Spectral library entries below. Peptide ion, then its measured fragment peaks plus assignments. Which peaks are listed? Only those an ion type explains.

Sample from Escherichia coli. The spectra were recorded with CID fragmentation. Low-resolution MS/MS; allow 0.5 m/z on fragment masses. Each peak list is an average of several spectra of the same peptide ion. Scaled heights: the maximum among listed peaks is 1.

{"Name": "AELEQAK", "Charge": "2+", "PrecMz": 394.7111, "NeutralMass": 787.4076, "ions": {"147.0": [0.03, "y(1)"], "173.1": [0.15, "a(2)"], "201.1": [0.33, "b(2)"], "218.2": [0.02, "y(2)"], "294.8": [0.03, "y(5)++"], "314.2": [0.04, "b(3)"], "346.2": [0.04, "y(3)"], "359.3": [0.04, "y(6)++"], "385.8": [0.35, "precursor-H2O++"], "475.3": [0.17, "y(4)"], "476.3": [0.03, "y(4) M+1"], "588.4": [1.00, "y(5)"], "589.4": [0.23, "y(5) M+1"], "642.2": [0.04, "b(6)"]}}
Confidence: 0.99

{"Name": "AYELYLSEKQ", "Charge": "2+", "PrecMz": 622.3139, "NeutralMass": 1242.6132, "ions": {"207.1": [0.09, "a(2)"], "235.2": [0.14, "b(2)"], "275.3": [0.10, "y(2)"], "364.2": [0.16, "b(3)"], "404.1": [0.14, "y(3)"], "473.2": [0.09, "y(4)-H2O"], "477.1": [0.19, "b(4)"], "491.2": [0.66, "y(4)"], "492.2": [0.12, "y(4) M+1"], "505.3": [0.11, "y(8)++"], "586.4": [0.13, "y(5)-H2O"], "604.4": [0.60, "y(5)"], "605.3": [0.26, "y(5) M+1"], "640.3": [0.23, "b(5)"], "753.4": [0.67, "b(6)"], "754.4": [0.18, "b(6) M+1"], "767.4": [0.70, "y(6)"], "768.4": [0.19, "y(6) M+1"], "880.5": [0.31, "y(7)"], "881.4": [0.11, "y(7) M+1"], "1009.5": [0.34, "y(8)"], "1010.5": [0.09, "y(8) M+1"], "1097.5": [1.00, "b(9)"], "1098.5": [0.57, "b(9) M+1"]}}
Confidence: 0.99

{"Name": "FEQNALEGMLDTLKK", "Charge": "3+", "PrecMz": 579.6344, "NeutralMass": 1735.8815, "ions": {"249.1": [0.13, "a(2)"], "277.0": [0.11, "b(2)"], "453.5": [0.06, "y(8)++"], "489.3": [0.03, "y(4)"], "604.3": [0.02, "y(5)"], "610.0": [0.04, "y(11)++"], "667.0": [0.23, "y(12)++"], "717.5": [0.03, "y(6)"], "718.4": [0.01, "y(6) M+1"], "723.1": [0.28, "b(13)-H2O++"], "731.0": [1.00, "y(13)++"], "786.5": [0.08, "y(14)-H2O++"], "795.5": [0.17, "y(14)++"], "796.2": [0.16, "b(14)++"], "905.4": [0.04, "y(8)"], "906.4": [0.02, "y(8) M+1"]}}
Confidence: 0.99

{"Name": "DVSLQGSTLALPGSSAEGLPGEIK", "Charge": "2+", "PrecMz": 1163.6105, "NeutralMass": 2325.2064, "ions": {"543.2": [0.20, "y(5) or b(5)"], "883.3": [0.04, "b(9)-H2O"], "901.3": [0.03, "b(9)"], "954.2": [0.07, "b(10)-H2O"], "972.2": [0.08, "b(10)"], "973.2": [0.02, "b(10) M+1"], "1000.4": [0.02, "y(10)"], "1067.2": [0.21, "b(11)-H2O"], "1085.2": [0.29, "b(11)"], "1086.3": [0.07, "b(11) M+1"], "1144.2": [0.03, "y(12)"], "1241.4": [1.00, "y(13)"], "1242.5": [0.36, "y(13) M+1"], "1354.4": [0.19, "y(14)"], "1425.4": [0.12, "y(15)"], "1538.5": [0.03, "y(16)"]}}
Confidence: 0.99